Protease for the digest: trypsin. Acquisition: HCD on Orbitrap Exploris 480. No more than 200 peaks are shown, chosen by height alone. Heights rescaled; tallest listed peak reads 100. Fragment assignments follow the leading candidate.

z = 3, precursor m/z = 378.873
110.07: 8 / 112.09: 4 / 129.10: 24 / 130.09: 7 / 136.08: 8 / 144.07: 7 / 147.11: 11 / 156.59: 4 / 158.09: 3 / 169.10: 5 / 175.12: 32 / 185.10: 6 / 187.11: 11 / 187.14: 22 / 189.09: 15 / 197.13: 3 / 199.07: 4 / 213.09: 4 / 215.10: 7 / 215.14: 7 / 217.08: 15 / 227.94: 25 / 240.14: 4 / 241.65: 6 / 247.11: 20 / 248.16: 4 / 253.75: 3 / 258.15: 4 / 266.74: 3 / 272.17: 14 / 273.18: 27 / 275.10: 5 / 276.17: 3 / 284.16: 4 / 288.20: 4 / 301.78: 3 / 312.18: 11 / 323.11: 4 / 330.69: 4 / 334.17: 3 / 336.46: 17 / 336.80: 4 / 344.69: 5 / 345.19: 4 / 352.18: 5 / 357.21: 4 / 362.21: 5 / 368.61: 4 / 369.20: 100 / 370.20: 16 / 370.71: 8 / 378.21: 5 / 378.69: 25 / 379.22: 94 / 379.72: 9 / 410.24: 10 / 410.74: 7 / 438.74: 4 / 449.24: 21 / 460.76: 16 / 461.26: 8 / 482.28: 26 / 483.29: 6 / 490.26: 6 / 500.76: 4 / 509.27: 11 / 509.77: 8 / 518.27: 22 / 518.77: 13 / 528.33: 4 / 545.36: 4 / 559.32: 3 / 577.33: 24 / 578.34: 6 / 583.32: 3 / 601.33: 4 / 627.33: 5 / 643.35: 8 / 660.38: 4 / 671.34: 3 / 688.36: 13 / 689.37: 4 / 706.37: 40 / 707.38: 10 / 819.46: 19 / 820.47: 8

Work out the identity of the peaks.
* 147.11 = y1 +K
* 248.16 = y2 +T
* 362.21 = y3 +N
* 449.24 = y4 +S
* 577.33 = y5 +K
* 706.37 = y6 +E
* 819.46 = y7 +L
* 410.24 = y7++
* 460.76 = y8++ +T
* 518.27 = y9++ +D
* 215.10 = b2 +VD
* 129.10 = y1-H2O
* 130.09 = y1-NH3
* 559.32 = y5-H2O
* 688.36 = y6-H2O
* 344.69 = y6-H2O++
* 509.27 = y9-H2O++
* 187.11 = a2
* 345.19 = y6-H2O++ 13C
* 410.74 = y7++ 13C
* 461.26 = y8++ 13C
* 509.77 = y9-H2O++ 13C
* 518.77 = y9++ 13C
* 689.37 = y6-H2O 13C
* 707.38 = y6 13C

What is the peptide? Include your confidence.
#1 VDTLEKSNTK - 0.99